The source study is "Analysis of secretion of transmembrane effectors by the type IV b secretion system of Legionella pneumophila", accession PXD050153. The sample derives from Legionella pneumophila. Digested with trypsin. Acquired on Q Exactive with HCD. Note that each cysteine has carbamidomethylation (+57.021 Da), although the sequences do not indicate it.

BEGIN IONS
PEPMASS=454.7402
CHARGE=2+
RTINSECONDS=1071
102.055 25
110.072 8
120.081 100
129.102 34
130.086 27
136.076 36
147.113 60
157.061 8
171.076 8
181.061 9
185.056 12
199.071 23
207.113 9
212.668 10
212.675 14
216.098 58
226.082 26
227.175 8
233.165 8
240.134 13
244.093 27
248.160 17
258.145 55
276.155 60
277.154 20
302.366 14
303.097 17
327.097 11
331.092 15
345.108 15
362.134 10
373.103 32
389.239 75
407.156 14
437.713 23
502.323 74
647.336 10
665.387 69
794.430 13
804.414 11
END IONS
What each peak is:
y1 +K 147.11
y2 +E 276.16
y3 +I 389.24
y4 +L 502.32
y5 +Y 665.39
y6 +E 794.43
b2 +NE 244.09
b3 +Y 407.16
y1-H2O 129.10
y1-NH3 130.09
y2-H2O 258.15
b2-H2O 226.08
a2 216.10
internal-LI 227.18
internal-YL 277.15
immonium E 102.06
immonium Y 136.08
Peptide call: NEYLIEK
Est. probability: 99%
Next best: none
PTMs: none
Elemental formula: C41H65N9O14
Calculated mass: 907.4651 Da
Matched intensity: 63%
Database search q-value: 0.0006
From protein: NADH-quinone oxidoreductase subunit C (nuoC, Q5ZRU0)
Neutral mass: 907.466 Da